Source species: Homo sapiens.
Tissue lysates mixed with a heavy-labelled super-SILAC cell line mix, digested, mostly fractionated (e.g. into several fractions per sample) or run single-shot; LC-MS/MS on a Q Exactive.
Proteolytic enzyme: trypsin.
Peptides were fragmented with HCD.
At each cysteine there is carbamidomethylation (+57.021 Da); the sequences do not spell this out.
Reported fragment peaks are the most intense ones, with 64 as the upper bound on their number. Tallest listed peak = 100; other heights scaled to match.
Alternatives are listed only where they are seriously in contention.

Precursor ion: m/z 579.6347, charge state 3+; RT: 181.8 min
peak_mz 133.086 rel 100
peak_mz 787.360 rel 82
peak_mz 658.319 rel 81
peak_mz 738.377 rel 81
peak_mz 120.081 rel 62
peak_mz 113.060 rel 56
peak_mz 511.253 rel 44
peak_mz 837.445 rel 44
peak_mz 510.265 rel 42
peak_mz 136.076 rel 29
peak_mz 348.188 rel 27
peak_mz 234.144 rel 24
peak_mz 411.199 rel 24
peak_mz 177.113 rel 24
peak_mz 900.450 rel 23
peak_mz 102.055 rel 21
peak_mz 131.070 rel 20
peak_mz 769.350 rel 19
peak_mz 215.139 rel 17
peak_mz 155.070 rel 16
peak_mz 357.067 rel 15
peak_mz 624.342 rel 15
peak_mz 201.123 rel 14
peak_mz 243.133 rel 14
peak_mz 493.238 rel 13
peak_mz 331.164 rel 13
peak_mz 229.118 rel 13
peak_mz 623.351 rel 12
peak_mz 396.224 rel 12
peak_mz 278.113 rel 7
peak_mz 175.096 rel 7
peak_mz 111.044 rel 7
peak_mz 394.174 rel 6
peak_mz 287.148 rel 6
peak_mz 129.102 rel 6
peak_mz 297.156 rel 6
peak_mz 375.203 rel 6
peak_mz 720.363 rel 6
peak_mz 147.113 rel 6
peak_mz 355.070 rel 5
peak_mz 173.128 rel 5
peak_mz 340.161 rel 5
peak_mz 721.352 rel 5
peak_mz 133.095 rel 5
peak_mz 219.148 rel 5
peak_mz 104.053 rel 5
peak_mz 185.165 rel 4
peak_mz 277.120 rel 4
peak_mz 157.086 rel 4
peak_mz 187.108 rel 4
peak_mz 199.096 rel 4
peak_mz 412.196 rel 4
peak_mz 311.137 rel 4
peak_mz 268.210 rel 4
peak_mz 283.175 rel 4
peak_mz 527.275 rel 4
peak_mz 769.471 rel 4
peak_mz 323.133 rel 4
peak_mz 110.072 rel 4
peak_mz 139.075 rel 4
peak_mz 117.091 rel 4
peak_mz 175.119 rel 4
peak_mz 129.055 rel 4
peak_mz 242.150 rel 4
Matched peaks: y1 147.113; y2 234.144; y3 348.188; y4 511.253; y5 658.319; y6 787.360; y7 900.450; b3 340.161; b4 411.199; b5 510.265; b6 623.351; b7 738.377; b8 837.445; y1-H2O 129.102; y3-NH3 331.164; y6-H2O 769.350; b3-NH3 323.133; b4-NH3 394.174; b5-NH3 493.238; b7-H2O 720.363; b7-NH3 721.352; LD-CO internal 201.123; LE-CO internal 215.139; LD internal 229.118; LE internal 243.133; EF internal 277.120; YN internal 278.113; PQA internal 297.156; FY internal 311.137; PQAV internal 396.224; Imm-E 102.055; Imm-F 120.081; Imm-Y 136.076
Leading candidate: NPQAVLDVLEFYNSK
Probability: 99%
Mods: none | Matched intensity: 68% | From protein: Serine/threonine-protein kinase PAK 1 (PAK1, Q13153) | Residues: 120-134 | Organism: Homo sapiens | Neutral mass: 1735.882 Da